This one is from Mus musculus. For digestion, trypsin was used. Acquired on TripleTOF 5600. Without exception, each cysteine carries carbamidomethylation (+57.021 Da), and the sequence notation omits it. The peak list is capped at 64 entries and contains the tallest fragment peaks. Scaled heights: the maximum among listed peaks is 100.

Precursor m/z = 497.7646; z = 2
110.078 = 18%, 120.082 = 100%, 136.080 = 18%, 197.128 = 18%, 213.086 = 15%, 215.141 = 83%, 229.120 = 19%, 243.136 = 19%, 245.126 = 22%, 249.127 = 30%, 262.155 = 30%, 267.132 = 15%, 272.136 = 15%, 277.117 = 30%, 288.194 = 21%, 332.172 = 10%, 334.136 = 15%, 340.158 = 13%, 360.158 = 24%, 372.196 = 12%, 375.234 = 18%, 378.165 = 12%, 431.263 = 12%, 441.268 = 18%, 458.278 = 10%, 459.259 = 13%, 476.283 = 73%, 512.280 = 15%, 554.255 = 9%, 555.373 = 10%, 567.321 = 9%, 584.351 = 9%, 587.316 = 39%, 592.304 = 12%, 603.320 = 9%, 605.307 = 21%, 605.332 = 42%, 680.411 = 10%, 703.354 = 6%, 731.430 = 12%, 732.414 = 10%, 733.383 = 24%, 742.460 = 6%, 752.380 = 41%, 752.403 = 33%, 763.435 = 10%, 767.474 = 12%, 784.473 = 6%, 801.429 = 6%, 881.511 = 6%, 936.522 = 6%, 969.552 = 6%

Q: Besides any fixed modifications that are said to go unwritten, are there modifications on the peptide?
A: Nope.

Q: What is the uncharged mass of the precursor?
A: 993.515 Da, the result of (m/z minus 1.00728) times 2.

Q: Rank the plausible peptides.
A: ELFETISR
ID confidence: high, 99%
Other candidates: none found

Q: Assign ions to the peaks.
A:
120.08	immonium F
215.14	a2
243.14	b2
245.13	y2-NH3
262.16	y2
372.20	b3-H2O
375.23	y3
458.28	y4-H2O
459.26	y4-NH3
476.28	y4
587.32	y5-H2O
605.33	y5
733.38	b6
752.40	y6

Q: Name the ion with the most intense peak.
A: m/z 120.082 is immonium F: the immonium ion of phenylalanine.